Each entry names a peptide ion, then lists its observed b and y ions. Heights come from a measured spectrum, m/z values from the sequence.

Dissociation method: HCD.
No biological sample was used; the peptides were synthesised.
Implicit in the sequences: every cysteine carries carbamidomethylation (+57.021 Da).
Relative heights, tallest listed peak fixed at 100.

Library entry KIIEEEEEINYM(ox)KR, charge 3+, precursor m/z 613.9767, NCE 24
420.723 1.0 (y6++); 614.309 100.0 (b10++); 727.356 2.0 (y5); 743.330 2.0 (y11++); 799.872 9.0 (y12++); 856.414 5.0 (y13++);
1000.483 1.0 (b8)

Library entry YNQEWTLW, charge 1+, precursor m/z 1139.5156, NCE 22
278.114 2.0 (b2); 318.181 3.0 (y2); 406.172 6.0 (b3); 535.215 24.0 (b4); 605.308 20.0 (y4); 721.294 45.0 (b5);
734.351 6.0 (y5); 822.342 47.0 (b6); 862.409 7.0 (y6); 935.426 100.0 (b7)

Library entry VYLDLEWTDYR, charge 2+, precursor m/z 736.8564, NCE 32
175.119 11.0 (y1); 263.139 80.0 (b2); 338.182 100.0 (y2); 376.223 5.0 (b3); 453.209 8.0 (y3); 491.250 12.0 (b4);
554.257 17.0 (y4); 740.336 60.0 (y5); 869.379 53.0 (y6); 982.463 49.0 (y7); 1097.490 75.0 (y8); 1210.574 76.0 (y9);
1373.637 10.0 (y10)

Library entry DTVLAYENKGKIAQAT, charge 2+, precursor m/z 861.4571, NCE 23
120.066 4.0 (y1); 217.082 8.0 (b2); 316.150 42.0 (b3); 319.161 30.0 (y3); 390.198 22.0 (y4); 429.234 50.0 (b4);
500.271 58.0 (b5); 503.282 11.0 (y5); 611.825 10.0 (y11++); 631.377 5.0 (y6); 647.344 22.0 (y12++); 663.335 20.0 (b6);
666.862 5.0 (b12++); 688.399 30.0 (y7); 702.380 8.0 (b13++); 703.886 37.0 (y13++); 753.420 13.0 (y14++); 766.409 63.0 (b14++);
792.377 14.0 (b7); 801.928 100.0 (b15++); 803.944 25.0 (y15++); 816.494 9.0 (y8); 906.420 6.0 (b8); 930.537 21.0 (y9);
1034.515 6.0 (b9); 1059.579 19.0 (y10); 1091.537 5.0 (b10); 1219.632 16.0 (b11); 1222.643 32.0 (y11); 1293.680 18.0 (y12);
1332.716 25.0 (b12); 1403.753 17.0 (b13)

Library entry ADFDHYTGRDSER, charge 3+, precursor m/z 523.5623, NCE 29
175.119 12.0 (y1); 187.071 14.0 (b2); 334.140 2.0 (b3); 360.175 5.0 (y6++); 391.194 11.0 (y3); 410.699 16.0 (y7++);
449.167 2.0 (b4); 492.231 51.0 (y8++); 506.221 4.0 (y4); 560.760 100.0 (y9++); 586.226 3.0 (b5); 589.747 2.0 (b10++);
618.274 64.0 (y10++); 691.808 74.0 (y11++); 697.784 4.0 (b12++); 749.321 35.0 (y12++)

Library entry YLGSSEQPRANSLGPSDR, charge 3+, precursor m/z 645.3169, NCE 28
175.119 2.0 (y1); 277.155 8.0 (b2); 334.176 1.0 (b3); 531.252 1.0 (y5); 585.305 5.0 (y11++); 649.334 3.0 (y12++);
713.855 3.0 (y13++); 757.371 7.0 (y14++); 800.887 7.0 (y15++); 829.398 100.0 (y16++); 885.940 10.0 (y17++)

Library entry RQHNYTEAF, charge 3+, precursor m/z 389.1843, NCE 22
166.086 76.0 (y1); 237.123 8.0 (y2); 268.638 6.0 (b4++); 285.167 2.0 (b2); 350.170 18.0 (b5++); 400.694 28.0 (b6++);
422.226 6.0 (b3); 465.215 100.0 (b7++); 500.733 66.0 (b8++); 536.269 7.0 (b4); 699.332 10.0 (b5); 800.380 2.0 (b6);
929.422 3.0 (b7)

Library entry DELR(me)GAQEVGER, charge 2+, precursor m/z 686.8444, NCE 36
175.119 49.0 (y1); 245.077 40.0 (b2); 361.183 6.0 (y3); 457.222 5.0 (b8++); 460.251 30.0 (y4); 508.268 4.0 (y9++);
528.278 4.0 (b4); 564.810 100.0 (y10++); 589.294 4.0 (y5); 629.331 90.0 (y11++); 656.336 14.0 (b6); 717.353 12.0 (y6);
784.395 6.0 (b7); 788.390 12.0 (y7); 845.411 95.0 (y8); 913.437 41.0 (b8); 1012.506 12.0 (b9); 1069.527 7.0 (b10);
1198.570 15.0 (b11)

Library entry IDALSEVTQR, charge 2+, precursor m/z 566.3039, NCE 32
175.119 6.0 (y1); 229.118 49.0 (b2); 300.155 51.0 (b3); 303.178 3.0 (y2); 404.225 13.0 (y3); 413.239 2.0 (b4);
500.271 1.0 (b5); 503.294 17.0 (y4); 632.336 21.0 (y5); 719.368 100.0 (y6); 832.452 29.0 (y7); 903.489 42.0 (y8);
1018.516 33.0 (y9)

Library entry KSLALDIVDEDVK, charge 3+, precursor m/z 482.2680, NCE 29
147.113 7.0 (y1); 246.181 24.0 (y2); 314.687 2.0 (b6++); 329.218 2.0 (b3); 352.677 7.0 (y6++); 361.208 7.0 (y3);
400.255 16.0 (b4); 409.219 2.0 (y7++); 490.251 16.0 (y4); 513.340 16.0 (b5); 605.278 96.0 (y5); 628.366 100.0 (b6);
704.346 70.0 (y6); 741.451 48.0 (b7); 817.430 8.0 (y7); 840.519 1.0 (b8); 932.457 5.0 (y8)

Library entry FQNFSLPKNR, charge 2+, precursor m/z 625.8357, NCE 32
175.119 9.0 (y1); 276.134 71.8 (b2); 289.162 6.4 (y2); 357.716 1.3 (y6++); 390.177 28.2 (b3); 417.257 3.8 (y3);
431.251 3.8 (y7++); 488.272 19.2 (y8++); 514.310 100.0 (y4); 537.246 6.4 (b4); 552.301 14.1 (y9++); 624.278 2.6 (b5);
627.394 25.6 (y5); 714.426 73.1 (y6); 737.362 2.6 (b6); 861.494 41.0 (y7); 975.537 96.1 (y8)

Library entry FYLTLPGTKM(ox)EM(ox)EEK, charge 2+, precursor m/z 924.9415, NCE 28
147.113 2.0 (y1); 276.155 9.0 (y2); 311.139 46.0 (b2); 405.198 2.0 (y3); 424.223 24.0 (b3); 525.271 35.0 (b4);
552.233 2.0 (y4); 606.268 23.0 (y10++); 638.355 11.0 (b5); 662.810 12.0 (y11++); 713.334 13.0 (y12++); 769.876 13.0 (y13++);
828.311 2.0 (y6); 851.407 5.0 (y14++); 1114.475 4.0 (y9); 1211.528 100.0 (y10); 1297.650 1.0 (b11); 1324.612 7.0 (y11);
1425.660 4.0 (y12)

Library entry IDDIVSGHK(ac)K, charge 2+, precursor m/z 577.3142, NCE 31
147.113 4.0 (y1); 229.118 28.0 (b2); 317.218 20.0 (y2); 344.145 100.0 (b3); 349.203 5.0 (y6++); 405.745 5.0 (y7++);
454.277 11.0 (y3); 457.229 13.0 (b4); 463.259 14.0 (y8++); 511.299 22.0 (y4); 520.772 20.0 (y9++); 556.298 2.0 (b5);
598.331 86.0 (y5); 697.399 94.0 (y6); 810.483 19.0 (y7); 837.410 2.0 (b8); 925.510 38.0 (y8); 1007.516 2.0 (b9);
1040.537 38.0 (y9)

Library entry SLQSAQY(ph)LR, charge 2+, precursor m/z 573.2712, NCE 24
175.119 9.0 (y1); 201.123 31.0 (b2); 288.203 8.0 (y2); 329.182 19.0 (b3); 330.149 4.0 (y4++); 365.668 4.0 (y5++);
416.214 7.0 (b4); 473.213 69.0 (y7++); 487.251 5.0 (b5); 529.755 6.0 (y8++); 531.233 21.0 (y3); 615.310 2.0 (b6);
659.291 29.0 (y4); 730.328 32.0 (y5); 817.360 100.0 (y6); 858.339 1.0 (b7); 945.419 7.0 (y7); 971.423 1.0 (b8)